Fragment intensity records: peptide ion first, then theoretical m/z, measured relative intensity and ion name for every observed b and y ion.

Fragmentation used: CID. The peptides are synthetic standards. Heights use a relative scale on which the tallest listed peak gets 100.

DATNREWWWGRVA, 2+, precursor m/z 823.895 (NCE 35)
pk 288.119 1 "b3"
pk 344.156 1 "b6++"
pk 345.224 1 "y3"
pk 402.162 2 "b4"
pk 402.246 2 "y4"
pk 437.196 1 "b7++"
pk 530.236 1 "b8++"
pk 545.267 1 "y8++"
pk 558.263 2 "b5"
pk 588.325 5 "y5"
pk 623.275 2 "b9++"
pk 623.317 2 "y9++"
pk 651.786 1 "b10++"
pk 680.339 1 "y10++"
pk 687.306 4 "b6"
pk 729.837 16 "b11++"
pk 730.863 8 "y11++"
pk 766.381 100 "y12++"
pk 774.405 5 "y6"
pk 779.371 4 "b12++"
pk 873.385 3 "b7"
pk 960.484 8 "y7"
pk 1059.464 5 "b8"
pk 1089.526 4 "y8"
pk 1245.544 3 "b9"
pk 1245.628 3 "y9"
pk 1302.565 1 "b10"
pk 1359.671 1 "y10"
pk 1458.666 1 "b11"
pk 1460.718 1 "y11"

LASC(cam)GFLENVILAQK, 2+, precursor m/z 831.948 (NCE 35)
pk 272.160 1 "b3"
pk 275.171 7 "y2"
pk 346.208 34 "y3"
pk 393.248 1 "y7++"
pk 432.191 6 "b4"
pk 459.293 54 "y4"
pk 489.213 4 "b5"
pk 514.311 1 "y9++"
pk 572.377 31 "y5"
pk 616.356 1 "y11++"
pk 636.281 14 "b6"
pk 671.445 14 "y6"
pk 696.371 31 "y12++"
pk 739.887 80 "y13++"
pk 749.365 16 "b7"
pk 775.406 25 "y14++"
pk 785.488 47 "y7"
pk 878.408 10 "b8"
pk 914.531 72 "y8"
pk 992.451 9 "b9"
pk 1027.615 100 "y9"
pk 1091.519 21 "b10"
pk 1174.683 31 "y10"
pk 1204.603 40 "b11"
pk 1231.704 72 "y11"
pk 1317.687 26 "b12"
pk 1388.724 15 "b13"
pk 1391.735 8 "y12"
pk 1478.767 3 "y13"
pk 1516.783 11 "b14"

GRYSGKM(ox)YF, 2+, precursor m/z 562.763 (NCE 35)
pk 166.086 2 "y1"
pk 214.130 6 "b2"
pk 261.127 1 "b5++"
pk 325.174 2 "b6++"
pk 329.150 34 "y2"
pk 331.154 1 "y5++"
pk 374.670 1 "y6++"
pk 377.193 4 "b3"
pk 398.692 12 "b7++"
pk 456.202 1 "y7++"
pk 464.225 12 "b4"
pk 476.185 18 "y3"
pk 480.224 100 "b8++"
pk 521.247 7 "b5"
pk 534.253 2 "y8++"
pk 604.280 1 "y4"
pk 649.342 88 "b6"
pk 661.301 4 "y5"
pk 748.333 3 "y6"
pk 796.377 44 "b7"
pk 911.397 6 "y7"
pk 959.440 1 "b8"

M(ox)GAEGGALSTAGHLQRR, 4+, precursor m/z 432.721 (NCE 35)
pk 153.764 1 "y3+++"
pk 166.114 1 "y2++"
pk 175.119 3 "y1"
pk 205.064 2 "b2"
pk 230.143 1 "y3++"
pk 237.145 1 "y5+++"
pk 256.153 1 "y6+++"
pk 276.101 3 "b3"
pk 313.514 3 "y8+++"
pk 342.525 15 "y9+++"
pk 355.214 3 "y5++"
pk 380.220 22 "y10+++"
pk 383.725 15 "y6++"
pk 403.899 9 "y11+++"
pk 405.144 5 "b4"
pk 419.244 20 "y7++"
pk 422.906 10 "y12+++"
pk 441.913 3 "y13+++"
pk 459.279 1 "y3"
pk 462.165 1 "b5"
pk 469.768 31 "y8++"
pk 484.927 3 "y14+++"
pk 508.606 2 "y15+++"
pk 513.284 100 "y9++"
pk 518.588 2 "b16+++"
pk 519.187 9 "b6"
pk 527.613 6 "y16+++"
pk 569.826 15 "y10++"
pk 572.363 7 "y4"
pk 590.224 32 "b7"
pk 605.344 3 "y11++"
pk 635.298 1 "b14++"
pk 699.328 1 "b15++"
pk 703.308 5 "b8"
pk 709.422 1 "y5"
pk 766.443 1 "y6"
pk 790.340 1 "b9"
pk 891.388 1 "b10"

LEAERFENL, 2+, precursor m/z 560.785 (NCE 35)
pk 243.134 44 "b2"
pk 246.145 18 "y2"
pk 300.161 3 "b5++"
pk 314.171 8 "b3"
pk 375.187 4 "y3"
pk 404.203 1 "y6++"
pk 438.217 10 "b7++"
pk 439.722 8 "y7++"
pk 443.214 8 "b4"
pk 495.238 95 "b8++"
pk 504.243 23 "y8++"
pk 522.256 15 "y4"
pk 599.315 15 "b5"
pk 678.357 12 "y5"
pk 746.383 14 "b6"
pk 807.400 15 "y6"
pk 875.426 52 "b7"
pk 878.437 100 "y7"
pk 989.469 14 "b8"
pk 1007.479 6 "y8"

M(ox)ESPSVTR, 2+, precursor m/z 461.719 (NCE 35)
pk 175.119 6 "y1"
pk 276.167 34 "y2"
pk 277.085 60 "b2"
pk 280.164 5 "y5++"
pk 323.680 4 "y6++"
pk 364.117 45 "b3"
pk 375.235 4 "y3"
pk 388.201 1 "y7++"
pk 548.202 1 "b5"
pk 559.320 100 "y5"
pk 646.352 88 "y6"
pk 647.271 22 "b6"
pk 748.318 3 "b7"
pk 775.394 9 "y7"

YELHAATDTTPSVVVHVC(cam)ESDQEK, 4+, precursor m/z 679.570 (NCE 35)
pk 272.132 1 "b4++"
pk 276.155 1 "y2"
pk 293.113 2 "b2"
pk 303.640 1 "y5++"
pk 307.650 1 "b5++"
pk 393.693 1 "b7++"
pk 404.214 1 "y3"
pk 406.197 1 "b3"
pk 448.177 1 "y7++"
pk 451.206 4 "b8++"
pk 476.898 1 "y12+++"
pk 497.711 2 "y8++"
pk 501.730 10 "b9++"
pk 505.908 1 "y13+++"
pk 519.241 1 "y4"
pk 538.259 1 "y14+++"
pk 543.256 72 "b4"
pk 552.254 68 "b10++"
pk 566.240 2 "y9++"
pk 571.942 20 "y15+++"
pk 574.621 1 "b16+++"
pk 600.780 1 "b11++"
pk 605.625 1 "y16+++"
pk 606.273 2 "y5"
pk 607.644 1 "b17+++"
pk 614.293 1 "b5"
pk 615.775 4 "y10++"
pk 644.296 3 "b12++"
pk 660.988 1 "b18+++"
pk 665.309 6 "y11++"
pk 685.330 3 "b6"
pk 714.843 10 "y12++"
pk 743.365 2 "b14++"
pk 770.694 1 "y21+++"
pk 771.355 1 "b21+++"
pk 786.378 4 "b7"
pk 808.388 100 "y22+++"
pk 851.403 1 "y23+++"
pk 857.409 13 "y15++"
pk 861.428 1 "b16++"
pk 895.346 2 "y7"
pk 901.405 7 "b8"
pk 910.963 1 "b17++"
pk 994.415 1 "y8"
pk 1002.453 10 "b9"
pk 1051.489 1 "y19++"
pk 1055.499 1 "b19++"
pk 1103.500 35 "b10"
pk 1131.474 1 "y9"
pk 1200.553 1 "b11"
pk 1212.079 1 "y22++"
pk 1230.542 1 "y10"
pk 1386.654 1 "b13"

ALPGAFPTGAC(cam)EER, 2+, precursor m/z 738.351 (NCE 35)
pk 282.181 1 "b3"
pk 304.162 1 "y2"
pk 339.203 1 "b4"
pk 410.240 2 "b5"
pk 433.204 1 "y3"
pk 533.735 1 "y9++"
pk 557.308 8 "b6"
pk 569.253 1 "y10++"
pk 593.235 1 "y4"
pk 646.290 100 "y12++"
pk 654.361 1 "b7"
pk 664.272 1 "y5"
pk 702.832 1 "y13++"
pk 721.293 1 "y6"
pk 755.409 1 "b8"
pk 812.430 1 "b9"
pk 822.341 1 "y7"
pk 883.467 1 "b10"
pk 919.394 14 "y8"
pk 1043.498 1 "b11"
pk 1066.462 6 "y9"
pk 1137.499 1 "y10"
pk 1172.541 1 "b12"
pk 1194.521 1 "y11"
pk 1291.574 1 "y12"
pk 1301.583 1 "b13"

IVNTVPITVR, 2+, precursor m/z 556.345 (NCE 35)
pk 175.119 1 "y1"
pk 213.160 4 "b2"
pk 274.187 1 "y2"
pk 293.190 1 "y5++"
pk 327.203 2 "b3"
pk 375.235 1 "y3"
pk 393.248 1 "y7++"
pk 428.250 6 "b4"
pk 450.269 3 "y8++"
pk 488.319 1 "y4"
pk 499.803 4 "y9++"
pk 527.319 51 "b5"
pk 585.372 100 "y5"
pk 624.372 1 "b6"
pk 684.440 7 "y6"
pk 737.456 1 "b7"
pk 785.488 4 "y7"
pk 838.503 1 "b8"
pk 899.531 19 "y8"
pk 937.572 1 "b9"
pk 998.599 1 "y9"